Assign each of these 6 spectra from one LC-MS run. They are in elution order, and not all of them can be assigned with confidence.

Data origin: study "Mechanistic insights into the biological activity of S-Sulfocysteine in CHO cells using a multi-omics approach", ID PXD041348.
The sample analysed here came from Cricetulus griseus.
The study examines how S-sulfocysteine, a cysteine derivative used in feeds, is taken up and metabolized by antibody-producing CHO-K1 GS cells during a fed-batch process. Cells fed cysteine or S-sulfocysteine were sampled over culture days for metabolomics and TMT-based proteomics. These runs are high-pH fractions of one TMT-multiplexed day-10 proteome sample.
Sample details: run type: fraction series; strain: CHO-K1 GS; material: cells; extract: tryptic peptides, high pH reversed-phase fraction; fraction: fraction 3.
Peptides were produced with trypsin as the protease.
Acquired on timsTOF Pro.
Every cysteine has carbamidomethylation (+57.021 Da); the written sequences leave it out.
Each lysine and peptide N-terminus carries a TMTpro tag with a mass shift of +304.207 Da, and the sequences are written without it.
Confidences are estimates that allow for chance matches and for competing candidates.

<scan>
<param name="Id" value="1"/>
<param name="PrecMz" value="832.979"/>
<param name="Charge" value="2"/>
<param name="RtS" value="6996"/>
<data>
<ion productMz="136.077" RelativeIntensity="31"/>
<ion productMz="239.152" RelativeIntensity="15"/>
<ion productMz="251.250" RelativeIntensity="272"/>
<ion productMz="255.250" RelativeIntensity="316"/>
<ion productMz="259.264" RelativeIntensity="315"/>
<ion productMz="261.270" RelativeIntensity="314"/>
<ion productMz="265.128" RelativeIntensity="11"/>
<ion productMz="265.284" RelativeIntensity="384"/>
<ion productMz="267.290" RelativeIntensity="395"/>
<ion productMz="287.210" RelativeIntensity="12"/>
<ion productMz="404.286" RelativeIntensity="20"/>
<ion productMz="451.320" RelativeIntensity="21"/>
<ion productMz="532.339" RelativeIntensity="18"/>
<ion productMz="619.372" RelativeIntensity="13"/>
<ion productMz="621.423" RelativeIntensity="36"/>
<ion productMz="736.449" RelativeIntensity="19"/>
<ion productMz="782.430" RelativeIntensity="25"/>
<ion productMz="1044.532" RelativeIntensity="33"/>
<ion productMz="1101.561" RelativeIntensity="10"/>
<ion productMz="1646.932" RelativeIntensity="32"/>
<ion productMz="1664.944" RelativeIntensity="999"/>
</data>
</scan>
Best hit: VQSYFDGIK (good, 90%)
Annotated peaks:
136.077	immonium Y
404.286	b1
451.320	y1
532.339	b2
619.372	b3
621.423	y3
736.449	y4
782.430	b4
1044.532	b6
1101.561	b7
1664.944	parent

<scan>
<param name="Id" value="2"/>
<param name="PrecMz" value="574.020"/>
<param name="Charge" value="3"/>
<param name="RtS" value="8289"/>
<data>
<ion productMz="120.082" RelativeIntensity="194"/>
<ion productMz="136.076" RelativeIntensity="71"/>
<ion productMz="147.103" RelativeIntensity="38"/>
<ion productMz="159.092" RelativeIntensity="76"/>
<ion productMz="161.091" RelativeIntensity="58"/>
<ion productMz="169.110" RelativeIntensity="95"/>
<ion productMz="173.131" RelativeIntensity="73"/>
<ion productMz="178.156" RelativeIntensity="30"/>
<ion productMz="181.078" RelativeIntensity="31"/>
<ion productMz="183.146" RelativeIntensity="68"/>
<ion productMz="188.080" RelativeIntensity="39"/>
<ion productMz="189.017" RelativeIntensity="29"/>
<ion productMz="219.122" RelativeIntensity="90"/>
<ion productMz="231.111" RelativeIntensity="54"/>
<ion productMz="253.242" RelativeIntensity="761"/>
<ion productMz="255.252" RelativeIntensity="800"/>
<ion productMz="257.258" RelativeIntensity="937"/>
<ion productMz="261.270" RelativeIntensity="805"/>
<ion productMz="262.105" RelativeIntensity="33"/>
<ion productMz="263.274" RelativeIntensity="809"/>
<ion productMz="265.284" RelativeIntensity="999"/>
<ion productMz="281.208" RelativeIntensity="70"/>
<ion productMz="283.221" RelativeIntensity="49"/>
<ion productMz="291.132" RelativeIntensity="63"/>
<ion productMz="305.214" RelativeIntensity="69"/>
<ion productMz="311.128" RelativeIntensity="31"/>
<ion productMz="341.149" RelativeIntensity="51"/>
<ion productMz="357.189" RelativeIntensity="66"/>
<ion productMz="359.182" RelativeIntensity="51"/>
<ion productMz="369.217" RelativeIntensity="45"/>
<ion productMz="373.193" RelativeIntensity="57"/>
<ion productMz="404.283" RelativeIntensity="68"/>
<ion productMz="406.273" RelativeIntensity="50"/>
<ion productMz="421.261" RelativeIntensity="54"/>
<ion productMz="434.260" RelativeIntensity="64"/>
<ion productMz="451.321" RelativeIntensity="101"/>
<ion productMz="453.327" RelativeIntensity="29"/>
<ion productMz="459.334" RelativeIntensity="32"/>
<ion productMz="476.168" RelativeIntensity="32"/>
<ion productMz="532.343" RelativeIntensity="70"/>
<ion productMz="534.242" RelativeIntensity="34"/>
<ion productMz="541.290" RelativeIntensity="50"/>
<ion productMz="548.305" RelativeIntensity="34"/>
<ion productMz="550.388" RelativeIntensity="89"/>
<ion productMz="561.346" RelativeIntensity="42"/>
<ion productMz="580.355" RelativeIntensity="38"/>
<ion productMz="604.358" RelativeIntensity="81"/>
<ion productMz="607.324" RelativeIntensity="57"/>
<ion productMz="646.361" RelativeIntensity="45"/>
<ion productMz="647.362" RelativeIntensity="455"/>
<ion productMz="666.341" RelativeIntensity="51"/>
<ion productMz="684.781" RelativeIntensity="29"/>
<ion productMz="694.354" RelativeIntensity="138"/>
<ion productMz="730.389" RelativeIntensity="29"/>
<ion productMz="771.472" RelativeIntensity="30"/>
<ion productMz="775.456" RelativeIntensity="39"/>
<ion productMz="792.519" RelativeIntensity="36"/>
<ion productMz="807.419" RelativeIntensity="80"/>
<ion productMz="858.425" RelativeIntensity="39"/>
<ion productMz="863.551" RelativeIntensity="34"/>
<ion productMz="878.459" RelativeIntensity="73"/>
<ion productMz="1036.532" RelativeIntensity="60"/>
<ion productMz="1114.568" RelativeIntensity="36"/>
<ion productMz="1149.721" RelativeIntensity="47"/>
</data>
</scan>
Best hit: VQDPLAELVK (good, 90%)
Annotated peaks:
305.214	tag ion
404.283	b1
451.321	y1
532.343	b2
550.388	y2
647.362	b3
792.519	y4
863.551	y5

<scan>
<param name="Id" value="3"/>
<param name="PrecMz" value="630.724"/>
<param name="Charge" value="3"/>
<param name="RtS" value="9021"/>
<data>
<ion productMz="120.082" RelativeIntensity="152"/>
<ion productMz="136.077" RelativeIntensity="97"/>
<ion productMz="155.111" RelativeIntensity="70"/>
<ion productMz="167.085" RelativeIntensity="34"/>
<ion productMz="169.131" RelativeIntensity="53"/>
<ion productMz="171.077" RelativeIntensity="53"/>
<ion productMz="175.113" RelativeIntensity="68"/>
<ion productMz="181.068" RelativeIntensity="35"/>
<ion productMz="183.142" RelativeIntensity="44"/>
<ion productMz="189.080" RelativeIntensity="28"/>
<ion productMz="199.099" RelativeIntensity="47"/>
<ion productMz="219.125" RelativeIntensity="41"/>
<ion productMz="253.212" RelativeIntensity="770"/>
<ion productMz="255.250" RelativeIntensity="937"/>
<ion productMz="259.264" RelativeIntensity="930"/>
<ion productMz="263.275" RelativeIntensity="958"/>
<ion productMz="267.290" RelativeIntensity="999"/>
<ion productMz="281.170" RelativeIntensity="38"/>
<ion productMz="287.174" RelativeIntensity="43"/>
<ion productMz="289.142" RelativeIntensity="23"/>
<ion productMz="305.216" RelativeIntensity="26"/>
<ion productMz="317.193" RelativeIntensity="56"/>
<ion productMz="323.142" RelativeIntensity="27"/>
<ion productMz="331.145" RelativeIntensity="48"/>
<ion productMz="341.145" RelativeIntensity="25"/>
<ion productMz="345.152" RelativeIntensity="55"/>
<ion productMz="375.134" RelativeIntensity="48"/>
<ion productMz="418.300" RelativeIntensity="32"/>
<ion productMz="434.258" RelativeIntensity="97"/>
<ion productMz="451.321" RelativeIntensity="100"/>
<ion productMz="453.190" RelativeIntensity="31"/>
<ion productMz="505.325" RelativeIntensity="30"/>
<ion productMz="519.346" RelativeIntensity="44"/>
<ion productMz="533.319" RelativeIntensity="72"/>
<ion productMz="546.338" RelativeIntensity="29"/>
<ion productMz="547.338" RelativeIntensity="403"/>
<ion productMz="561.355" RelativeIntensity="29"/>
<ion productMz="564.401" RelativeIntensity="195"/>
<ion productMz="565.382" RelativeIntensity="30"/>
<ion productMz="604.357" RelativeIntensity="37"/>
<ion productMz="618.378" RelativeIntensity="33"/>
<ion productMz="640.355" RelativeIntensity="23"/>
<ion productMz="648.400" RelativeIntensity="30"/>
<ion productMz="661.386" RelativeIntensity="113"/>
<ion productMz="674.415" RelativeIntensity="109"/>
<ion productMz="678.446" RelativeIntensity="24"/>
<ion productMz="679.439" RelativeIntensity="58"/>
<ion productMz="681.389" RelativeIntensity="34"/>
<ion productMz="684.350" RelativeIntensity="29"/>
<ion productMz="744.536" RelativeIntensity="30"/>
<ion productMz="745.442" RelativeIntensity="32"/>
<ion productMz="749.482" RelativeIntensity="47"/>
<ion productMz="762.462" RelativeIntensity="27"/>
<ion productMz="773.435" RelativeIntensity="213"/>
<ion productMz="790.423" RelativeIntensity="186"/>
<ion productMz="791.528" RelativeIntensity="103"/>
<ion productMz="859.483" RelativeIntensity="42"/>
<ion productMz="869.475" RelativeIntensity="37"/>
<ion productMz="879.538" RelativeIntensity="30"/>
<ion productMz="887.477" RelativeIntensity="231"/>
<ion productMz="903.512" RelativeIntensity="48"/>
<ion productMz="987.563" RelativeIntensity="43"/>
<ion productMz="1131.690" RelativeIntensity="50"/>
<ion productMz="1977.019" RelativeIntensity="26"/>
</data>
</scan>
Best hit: ELPENVINILK (firm, 99%)
Annotated peaks:
305.216	tag ion
434.258	b1
451.321	y1
519.346	a2
547.338	b2
564.401	y2
745.442	a4
773.435	b4
791.528	y4
859.483	a5
869.475	b5-H2O
887.477	b5

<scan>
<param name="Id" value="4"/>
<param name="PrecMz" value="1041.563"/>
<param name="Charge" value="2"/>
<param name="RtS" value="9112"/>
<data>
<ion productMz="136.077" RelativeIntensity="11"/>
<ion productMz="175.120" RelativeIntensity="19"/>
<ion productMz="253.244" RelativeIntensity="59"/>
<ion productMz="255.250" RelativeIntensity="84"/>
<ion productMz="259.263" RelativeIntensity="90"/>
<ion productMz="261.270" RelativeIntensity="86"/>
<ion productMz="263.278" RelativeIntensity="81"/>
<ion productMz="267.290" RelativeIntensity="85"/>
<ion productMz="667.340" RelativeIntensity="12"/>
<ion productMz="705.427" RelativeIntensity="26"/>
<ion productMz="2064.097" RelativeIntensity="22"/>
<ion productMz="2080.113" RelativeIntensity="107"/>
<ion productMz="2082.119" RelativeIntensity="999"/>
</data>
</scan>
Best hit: ITWPNGLTLDYVTER (tentative, 60%) or anything else (tentative, 40%)
Annotated peaks:
136.077	immonium Y
175.120	y1
667.340	y5
705.427	b3
2082.119	parent

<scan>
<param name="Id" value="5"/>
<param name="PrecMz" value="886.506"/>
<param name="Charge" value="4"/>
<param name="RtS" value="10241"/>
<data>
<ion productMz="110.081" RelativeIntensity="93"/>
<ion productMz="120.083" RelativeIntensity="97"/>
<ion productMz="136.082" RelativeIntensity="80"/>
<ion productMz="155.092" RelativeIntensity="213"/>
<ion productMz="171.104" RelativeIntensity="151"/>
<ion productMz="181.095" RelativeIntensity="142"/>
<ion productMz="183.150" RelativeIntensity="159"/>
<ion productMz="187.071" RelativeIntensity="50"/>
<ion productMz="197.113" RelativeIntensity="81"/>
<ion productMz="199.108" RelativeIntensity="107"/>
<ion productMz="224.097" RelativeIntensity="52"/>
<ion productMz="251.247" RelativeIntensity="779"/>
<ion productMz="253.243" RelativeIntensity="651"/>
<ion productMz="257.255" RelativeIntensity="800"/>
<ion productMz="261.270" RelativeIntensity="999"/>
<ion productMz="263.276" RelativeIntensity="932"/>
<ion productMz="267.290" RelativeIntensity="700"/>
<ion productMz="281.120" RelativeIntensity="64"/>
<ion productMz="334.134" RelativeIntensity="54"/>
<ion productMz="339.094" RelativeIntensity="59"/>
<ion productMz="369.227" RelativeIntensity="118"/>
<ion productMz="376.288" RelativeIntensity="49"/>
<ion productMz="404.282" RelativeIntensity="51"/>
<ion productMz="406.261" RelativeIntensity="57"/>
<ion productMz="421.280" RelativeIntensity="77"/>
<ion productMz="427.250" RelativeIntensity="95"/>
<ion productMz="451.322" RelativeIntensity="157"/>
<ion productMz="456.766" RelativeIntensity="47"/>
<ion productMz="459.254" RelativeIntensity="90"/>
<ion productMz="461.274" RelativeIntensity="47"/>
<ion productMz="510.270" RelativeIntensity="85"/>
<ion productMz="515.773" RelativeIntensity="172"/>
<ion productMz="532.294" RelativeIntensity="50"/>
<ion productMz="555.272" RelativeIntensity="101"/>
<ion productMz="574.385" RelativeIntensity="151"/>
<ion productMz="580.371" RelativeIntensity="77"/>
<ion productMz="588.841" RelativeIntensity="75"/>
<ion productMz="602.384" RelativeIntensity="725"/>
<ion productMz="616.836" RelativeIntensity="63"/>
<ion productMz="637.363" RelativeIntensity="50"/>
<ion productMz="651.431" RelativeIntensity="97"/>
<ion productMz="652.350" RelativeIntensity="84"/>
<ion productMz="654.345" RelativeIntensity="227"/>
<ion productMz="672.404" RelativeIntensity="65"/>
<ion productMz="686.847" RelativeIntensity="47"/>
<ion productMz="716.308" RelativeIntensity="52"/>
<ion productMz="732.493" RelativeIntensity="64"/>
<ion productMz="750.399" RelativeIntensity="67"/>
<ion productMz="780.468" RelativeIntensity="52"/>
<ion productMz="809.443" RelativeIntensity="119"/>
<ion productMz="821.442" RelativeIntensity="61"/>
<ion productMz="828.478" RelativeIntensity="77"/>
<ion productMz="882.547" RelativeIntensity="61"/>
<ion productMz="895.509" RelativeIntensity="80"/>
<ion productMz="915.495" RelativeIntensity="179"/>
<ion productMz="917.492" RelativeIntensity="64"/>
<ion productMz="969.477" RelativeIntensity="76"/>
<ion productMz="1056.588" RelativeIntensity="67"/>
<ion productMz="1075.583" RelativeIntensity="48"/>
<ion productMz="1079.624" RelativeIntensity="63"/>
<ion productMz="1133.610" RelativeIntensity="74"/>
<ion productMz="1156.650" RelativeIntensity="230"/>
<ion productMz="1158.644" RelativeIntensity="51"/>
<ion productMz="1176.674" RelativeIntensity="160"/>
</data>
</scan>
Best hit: TPVPETNLPGSTPTIPFISLPLADESIK (good, 90%)
Annotated peaks:
120.083	immonium F
406.261	b1
451.322	y1
574.385	a3
588.841	y8^2
602.384	b3
651.431	y3
780.468	y4
828.478	b5
895.509	y5
1079.624	y7
1156.650	b8
1176.674	y8

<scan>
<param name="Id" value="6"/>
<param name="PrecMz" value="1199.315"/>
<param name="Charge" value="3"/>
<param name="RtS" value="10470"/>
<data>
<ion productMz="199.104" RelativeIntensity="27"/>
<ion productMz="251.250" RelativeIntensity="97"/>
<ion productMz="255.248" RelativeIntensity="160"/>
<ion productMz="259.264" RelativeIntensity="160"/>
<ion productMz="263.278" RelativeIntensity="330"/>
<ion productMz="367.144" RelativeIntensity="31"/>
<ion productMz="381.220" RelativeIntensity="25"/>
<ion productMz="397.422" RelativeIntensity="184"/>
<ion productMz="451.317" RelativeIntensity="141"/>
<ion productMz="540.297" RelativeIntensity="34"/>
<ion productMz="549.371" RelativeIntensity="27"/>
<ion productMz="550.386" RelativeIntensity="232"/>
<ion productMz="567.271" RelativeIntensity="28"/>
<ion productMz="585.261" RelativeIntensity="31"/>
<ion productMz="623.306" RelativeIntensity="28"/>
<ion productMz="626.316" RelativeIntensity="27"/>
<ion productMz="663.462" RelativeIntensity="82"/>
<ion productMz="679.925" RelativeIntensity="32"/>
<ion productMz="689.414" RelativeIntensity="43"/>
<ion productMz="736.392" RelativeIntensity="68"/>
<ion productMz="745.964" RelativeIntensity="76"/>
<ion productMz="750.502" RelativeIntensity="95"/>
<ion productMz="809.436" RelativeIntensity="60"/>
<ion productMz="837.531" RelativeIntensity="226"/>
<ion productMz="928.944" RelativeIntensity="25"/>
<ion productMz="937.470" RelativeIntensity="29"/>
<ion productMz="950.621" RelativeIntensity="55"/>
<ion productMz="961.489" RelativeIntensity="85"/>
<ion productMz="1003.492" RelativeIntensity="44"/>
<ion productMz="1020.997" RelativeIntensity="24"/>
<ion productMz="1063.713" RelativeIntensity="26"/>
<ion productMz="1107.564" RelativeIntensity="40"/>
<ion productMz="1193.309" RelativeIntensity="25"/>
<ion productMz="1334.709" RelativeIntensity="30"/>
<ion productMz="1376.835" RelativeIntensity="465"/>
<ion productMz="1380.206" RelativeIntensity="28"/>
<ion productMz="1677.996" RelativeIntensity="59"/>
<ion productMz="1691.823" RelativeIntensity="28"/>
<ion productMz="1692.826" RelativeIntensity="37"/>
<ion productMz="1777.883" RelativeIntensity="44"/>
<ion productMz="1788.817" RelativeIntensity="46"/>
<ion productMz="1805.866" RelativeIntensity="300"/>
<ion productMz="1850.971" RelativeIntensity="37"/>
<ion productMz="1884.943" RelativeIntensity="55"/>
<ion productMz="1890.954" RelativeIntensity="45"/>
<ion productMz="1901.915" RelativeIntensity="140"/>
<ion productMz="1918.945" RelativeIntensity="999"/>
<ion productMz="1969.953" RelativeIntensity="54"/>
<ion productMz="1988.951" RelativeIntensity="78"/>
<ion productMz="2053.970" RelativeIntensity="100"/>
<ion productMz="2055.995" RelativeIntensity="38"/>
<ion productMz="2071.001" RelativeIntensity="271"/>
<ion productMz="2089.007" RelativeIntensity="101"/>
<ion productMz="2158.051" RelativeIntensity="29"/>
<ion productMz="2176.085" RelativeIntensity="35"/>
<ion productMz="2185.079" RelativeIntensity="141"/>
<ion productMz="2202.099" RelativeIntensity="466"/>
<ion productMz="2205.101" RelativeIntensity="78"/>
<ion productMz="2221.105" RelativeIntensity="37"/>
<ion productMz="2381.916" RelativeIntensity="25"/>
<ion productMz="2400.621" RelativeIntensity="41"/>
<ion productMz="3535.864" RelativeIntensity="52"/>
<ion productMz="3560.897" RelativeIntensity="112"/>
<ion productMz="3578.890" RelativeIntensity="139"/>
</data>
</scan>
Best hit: CSALEELNLENNNISTLPESLLSSLVK (firm, 99%)
Annotated peaks:
451.317	y1
540.297	int. PESLL
550.386	y2
623.306	b3
663.462	y3
679.925	y10-H2O^2
736.392	b4
750.502	y4
837.531	y5
950.621	y6
1063.713	y7
1107.564	b7
1193.309	parent-H2O^3
1334.709	b9
1376.835	y10
1677.996	y13
1691.823	b12
1692.826	b12+i
1788.817	b13-NH3
1805.866	b13
1890.954	a14
1901.915	b14-NH3
1918.945	b14
1988.951	b15-NH3
2089.007	b16-H2O
2202.099	b17-H2O